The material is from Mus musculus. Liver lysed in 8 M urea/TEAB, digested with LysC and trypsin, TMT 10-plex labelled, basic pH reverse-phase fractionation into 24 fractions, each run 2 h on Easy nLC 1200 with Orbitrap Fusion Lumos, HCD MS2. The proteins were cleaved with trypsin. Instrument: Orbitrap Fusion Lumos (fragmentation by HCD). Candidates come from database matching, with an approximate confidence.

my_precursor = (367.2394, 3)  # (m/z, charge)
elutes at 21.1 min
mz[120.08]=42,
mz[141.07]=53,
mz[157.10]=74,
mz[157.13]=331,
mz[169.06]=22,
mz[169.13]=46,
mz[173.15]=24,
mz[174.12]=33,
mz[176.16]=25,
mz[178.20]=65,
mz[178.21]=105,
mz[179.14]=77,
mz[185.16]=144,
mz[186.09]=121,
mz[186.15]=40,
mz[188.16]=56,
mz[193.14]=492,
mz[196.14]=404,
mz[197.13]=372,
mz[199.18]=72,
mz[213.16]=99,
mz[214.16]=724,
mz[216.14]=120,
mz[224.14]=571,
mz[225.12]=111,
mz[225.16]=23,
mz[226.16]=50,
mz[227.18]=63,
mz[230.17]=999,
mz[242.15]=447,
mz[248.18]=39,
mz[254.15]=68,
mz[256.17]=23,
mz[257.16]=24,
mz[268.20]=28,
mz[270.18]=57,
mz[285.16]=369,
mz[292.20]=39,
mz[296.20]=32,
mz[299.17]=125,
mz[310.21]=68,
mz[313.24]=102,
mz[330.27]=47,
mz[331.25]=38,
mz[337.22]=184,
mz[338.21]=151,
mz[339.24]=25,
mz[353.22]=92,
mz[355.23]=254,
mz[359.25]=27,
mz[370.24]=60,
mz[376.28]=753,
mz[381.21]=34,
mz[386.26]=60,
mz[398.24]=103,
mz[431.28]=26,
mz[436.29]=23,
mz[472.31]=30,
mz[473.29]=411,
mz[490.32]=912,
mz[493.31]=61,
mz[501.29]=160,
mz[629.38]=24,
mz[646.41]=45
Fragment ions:
376.28  y1
490.32  y2
646.41  y4
242.15  b2
355.23  b3
359.25  y1-NH3
472.31  y2-H2O
473.29  y2-NH3
629.38  y4-NH3
224.14  b2-H2O
225.12  b2-NH3
337.22  b3-H2O
338.21  b3-NH3
436.29  b4-H2O
493.31  b5-H2O
214.16  a2
157.10  internal-VG
185.16  internal-IV-CO
199.18  internal-LI-CO
213.16  internal-IV
227.18  internal-LI
256.17  internal-VGV
270.18  internal-IVG
230.17  cleaved tag
Peptide matches:
1) QLIVGVNK[TMT6plex]	80%
2) QILVGVNK[TMT6plex]	15%
I/L variants: identical fragment masses.